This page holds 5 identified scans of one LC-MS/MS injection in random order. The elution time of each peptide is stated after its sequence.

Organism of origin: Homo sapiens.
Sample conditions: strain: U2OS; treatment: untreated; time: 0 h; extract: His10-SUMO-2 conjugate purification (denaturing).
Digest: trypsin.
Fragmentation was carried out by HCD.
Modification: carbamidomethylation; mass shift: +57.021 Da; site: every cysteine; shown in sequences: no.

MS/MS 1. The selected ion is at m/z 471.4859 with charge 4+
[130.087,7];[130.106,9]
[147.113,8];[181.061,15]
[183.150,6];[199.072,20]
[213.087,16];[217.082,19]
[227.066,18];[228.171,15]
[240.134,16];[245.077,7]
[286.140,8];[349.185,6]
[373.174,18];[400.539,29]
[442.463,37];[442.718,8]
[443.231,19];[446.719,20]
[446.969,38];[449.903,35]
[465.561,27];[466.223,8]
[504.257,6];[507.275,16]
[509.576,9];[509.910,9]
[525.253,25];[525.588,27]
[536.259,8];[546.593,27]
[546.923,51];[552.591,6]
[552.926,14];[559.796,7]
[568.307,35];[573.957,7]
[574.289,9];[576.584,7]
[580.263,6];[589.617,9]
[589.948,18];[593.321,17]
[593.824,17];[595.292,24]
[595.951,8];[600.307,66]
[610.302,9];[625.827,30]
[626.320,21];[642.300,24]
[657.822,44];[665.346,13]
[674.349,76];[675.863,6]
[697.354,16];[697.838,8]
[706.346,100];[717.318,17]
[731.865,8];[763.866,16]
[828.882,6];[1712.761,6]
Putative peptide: VKEDPDGEHARRAM(ox)QK - confident, 99%
Identified fragments: y12++ 706.346, y12-CH4SO++ 674.349, y10++ 600.307, y11++ 657.822, y15++++ M+1 446.969, y10-CH4SO++ 568.307, y10+++ 400.539, y15+++ 595.292, y15++++ 446.719, internal KED 373.174, y8++ 507.275, y13++ 763.866, b2+ 228.171, y13+++ M+1 509.910, y13+++ 509.576, y13-CH4SO++ 731.865, y12-NH3++ 697.838, y1+ 147.113, y1-NH3+ 130.087, y14+++ 552.591
RT (min): 6.5

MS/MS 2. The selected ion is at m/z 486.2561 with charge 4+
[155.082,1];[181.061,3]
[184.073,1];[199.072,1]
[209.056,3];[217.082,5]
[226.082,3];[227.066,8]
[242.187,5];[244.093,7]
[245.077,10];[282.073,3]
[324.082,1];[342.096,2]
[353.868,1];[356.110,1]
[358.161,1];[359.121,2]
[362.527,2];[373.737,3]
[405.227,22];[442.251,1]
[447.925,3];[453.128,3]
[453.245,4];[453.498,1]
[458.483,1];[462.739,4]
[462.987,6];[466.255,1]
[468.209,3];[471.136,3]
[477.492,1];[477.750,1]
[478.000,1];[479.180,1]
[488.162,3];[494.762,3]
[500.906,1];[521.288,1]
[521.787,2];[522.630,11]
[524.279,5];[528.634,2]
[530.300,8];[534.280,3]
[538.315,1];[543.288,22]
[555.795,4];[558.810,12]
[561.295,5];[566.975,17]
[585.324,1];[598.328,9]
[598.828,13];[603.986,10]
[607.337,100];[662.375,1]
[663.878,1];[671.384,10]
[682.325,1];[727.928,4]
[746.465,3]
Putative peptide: DQDELKPGPTN(deam)RSRVTK - confident, 99%
Identified fragments: y11++ 607.337, y11+++ 405.227, y15+++ 566.975, y11-NH3++ 598.828, y10++ 558.810, y12++ 671.384, internal DE 245.077, y11-H2O++ 598.328, b2-NH3+ 227.066, y9++ 530.300, b2+ 244.093, internal LK 242.187, internal TN(deam) 217.082, y13++ 727.928, b2-H2O+ 226.082, internal PGPTN(deam) 468.209, y6++ 373.737, y12+++ 447.925, b4-NH3+ 471.136, y6+ 746.465, b4+ 488.162, y9-NH3++ 521.787, b3+ 359.121, y14+++ 528.634, b3-NH3+ 342.096, y12-H2O++ 662.375, y9+++ 353.868, internal DEL 358.161, internal PG 155.082, internal TN(deam)-H2O 199.072
RT (min): 20.8

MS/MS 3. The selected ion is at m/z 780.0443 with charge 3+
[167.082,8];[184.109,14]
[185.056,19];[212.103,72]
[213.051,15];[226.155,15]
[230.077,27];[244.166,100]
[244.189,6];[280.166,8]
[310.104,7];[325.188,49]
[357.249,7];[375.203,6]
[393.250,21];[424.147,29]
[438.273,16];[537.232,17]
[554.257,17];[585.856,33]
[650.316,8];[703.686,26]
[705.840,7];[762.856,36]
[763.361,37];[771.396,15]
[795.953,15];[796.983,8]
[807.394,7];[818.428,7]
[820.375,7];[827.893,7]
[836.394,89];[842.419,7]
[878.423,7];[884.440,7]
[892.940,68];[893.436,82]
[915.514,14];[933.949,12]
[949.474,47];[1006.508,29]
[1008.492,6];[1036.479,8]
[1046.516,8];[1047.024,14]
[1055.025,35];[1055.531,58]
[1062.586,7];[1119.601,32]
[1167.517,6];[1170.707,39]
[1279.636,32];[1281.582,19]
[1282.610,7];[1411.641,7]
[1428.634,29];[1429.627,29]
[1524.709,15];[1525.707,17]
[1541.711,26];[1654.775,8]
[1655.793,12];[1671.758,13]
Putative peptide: DNPNLLFNMCGFECRILPK - confident, 99%
Identified fragments: y2+ 244.166, y13++ 836.394, y14++ M+1 893.436, internal NP 212.103, y14++ 892.940, y17++ M+1 1055.531, internal PNL 325.188, y15++ 949.474, y12++ M+1 763.361, y12++ 762.856, y17++ 1055.025, y9+ 1119.601, y10+ 1279.636, y16++ 1006.508, b4-NH3+ 424.147, b2+ 230.077, y17+++ 703.686, y12+ M+1 1525.707, b5+ 554.257, b5-NH3+ 537.232, internal PNLL 438.273, b2-NH3+ 213.051, y2-H2O+ 226.155, y12+ 1524.709, y7+ 915.514, internal NP-CO 184.109, y17-NH3++ M+1 1047.024, y13+ 1671.758, b6-NH3+ 650.316, y17-NH3++ 1046.516, y13-NH3+ 1654.775, y11++ 705.840, b3-NH3+ 310.104, y8+ 1062.586, y13-NH3++ 827.893, y3+ 357.249, y14-NH3++ 884.440, internal LFN 375.203
RT (min): 84.3

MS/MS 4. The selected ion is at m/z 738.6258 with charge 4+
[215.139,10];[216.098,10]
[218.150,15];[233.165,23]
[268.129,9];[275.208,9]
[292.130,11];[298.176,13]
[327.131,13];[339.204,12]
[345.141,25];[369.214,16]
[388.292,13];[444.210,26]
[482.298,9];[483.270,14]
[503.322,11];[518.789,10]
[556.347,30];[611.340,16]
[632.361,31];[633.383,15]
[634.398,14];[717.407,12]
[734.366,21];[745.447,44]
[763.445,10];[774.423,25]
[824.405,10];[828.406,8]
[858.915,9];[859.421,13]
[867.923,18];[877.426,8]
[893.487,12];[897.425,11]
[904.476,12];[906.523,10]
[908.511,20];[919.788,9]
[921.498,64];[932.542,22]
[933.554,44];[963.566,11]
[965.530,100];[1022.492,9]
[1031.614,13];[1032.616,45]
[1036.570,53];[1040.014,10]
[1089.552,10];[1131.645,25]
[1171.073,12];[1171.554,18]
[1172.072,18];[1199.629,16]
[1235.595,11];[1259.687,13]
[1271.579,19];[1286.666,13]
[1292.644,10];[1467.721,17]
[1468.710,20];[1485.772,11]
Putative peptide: PVTALEYTFSRSDPTSYAGYIEDLKK - confident, 99%
Identified fragments: y8+ 965.530, y9+ 1036.570, y6+ 745.447, y5+ 632.361, b13++ 734.366, y7+ 908.511, b16-H2O++ 867.923, b13+ 1467.721, y10+ 1199.629, b6+ 611.340, b4+ 369.214, y8++ 483.270, y11+ 1286.666, y3+ 388.292, b3+ 298.176, y20++ 1171.073, y4+ 503.322, internal YAG 292.130, y21++ 1235.595, y9++ 518.789, y19++ 1089.552, b15-H2O++ 824.405, b5+ 482.298, b19++ 1022.492, y2+ 275.208
RT (min): 76.2

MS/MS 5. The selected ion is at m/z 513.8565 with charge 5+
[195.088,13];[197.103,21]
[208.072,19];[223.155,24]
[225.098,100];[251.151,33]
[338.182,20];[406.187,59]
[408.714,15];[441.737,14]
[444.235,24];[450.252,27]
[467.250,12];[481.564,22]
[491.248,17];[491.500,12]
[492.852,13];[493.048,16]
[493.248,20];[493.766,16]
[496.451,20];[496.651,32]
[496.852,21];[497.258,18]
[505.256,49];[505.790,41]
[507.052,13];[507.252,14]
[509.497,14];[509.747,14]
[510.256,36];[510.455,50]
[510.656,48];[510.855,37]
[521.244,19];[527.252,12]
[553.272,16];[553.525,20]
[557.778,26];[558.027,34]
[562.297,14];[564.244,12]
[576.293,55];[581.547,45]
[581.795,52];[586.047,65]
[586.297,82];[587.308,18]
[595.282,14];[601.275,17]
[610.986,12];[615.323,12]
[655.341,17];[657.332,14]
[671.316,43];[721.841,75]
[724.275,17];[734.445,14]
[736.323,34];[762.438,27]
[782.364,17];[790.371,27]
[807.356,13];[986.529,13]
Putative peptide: SHLGRHQAVHTGSRPHACAVCAR - confident, 99%
Identified fragments: b2+ 225.098, y13++ 721.841, y3+ 406.187, y5+ 576.293, parent-NH3^5 510.455, y4+ 505.256, parent-NH3^5 M+1 510.656, y12++ 671.316, parent-NH3^5 M+2 510.855, parent-H2O^5 510.256, y6+ 736.323, internal HL 251.151, y22^5 M+1 496.651, y14++ 790.371, internal HL-CO 223.155, b8++ 444.235, y13+++ 481.564, a2+ 197.103, y22^5 M+2 496.852, b3+ 338.182, y22^5 496.451, y9++ 521.244, b9++ 493.766, b7++ 408.714, b10++ 562.297, y7+ 807.356, b9+ 986.529, y14+++ 527.252
RT (min): 13.7